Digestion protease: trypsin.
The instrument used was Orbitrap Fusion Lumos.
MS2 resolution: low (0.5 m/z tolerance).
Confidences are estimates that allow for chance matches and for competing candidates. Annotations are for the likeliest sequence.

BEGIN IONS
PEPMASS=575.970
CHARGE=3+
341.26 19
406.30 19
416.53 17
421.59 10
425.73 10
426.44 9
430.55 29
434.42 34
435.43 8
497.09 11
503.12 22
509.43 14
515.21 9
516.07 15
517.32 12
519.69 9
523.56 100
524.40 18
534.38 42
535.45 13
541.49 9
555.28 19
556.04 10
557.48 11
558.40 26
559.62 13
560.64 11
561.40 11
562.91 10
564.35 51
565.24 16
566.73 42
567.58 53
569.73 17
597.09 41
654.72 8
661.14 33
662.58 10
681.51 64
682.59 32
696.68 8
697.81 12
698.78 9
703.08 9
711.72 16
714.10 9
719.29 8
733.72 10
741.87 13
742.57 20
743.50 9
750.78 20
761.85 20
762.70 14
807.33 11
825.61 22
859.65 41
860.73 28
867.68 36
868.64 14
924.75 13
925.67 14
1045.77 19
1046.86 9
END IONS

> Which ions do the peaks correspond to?
  406.30 y4
  430.55 b7++
  434.42 y7++
  516.07 y8++
  523.56 b8++
  534.38 y5
  535.45 y5 13C
  597.09 b9++
  661.14 b10++
  681.51 y6
  682.59 y6 13C
  696.68 b6
  711.72 b11++
  750.78 y12++
  807.33 y13++
  859.65 b7
  860.73 b7 13C
  867.68 y7
  868.64 y7 13C
  1045.77 b8
  1046.86 b8 13C

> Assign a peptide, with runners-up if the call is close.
{"ILRPESYWFQTTGK": "very high"}

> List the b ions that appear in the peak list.
b6, b7, b8, b9, b10 and b11.

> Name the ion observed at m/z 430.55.
The ion observed at m/z 430.55 is b7++. It represents the first 7 residues (ILRPESY), charge 2+.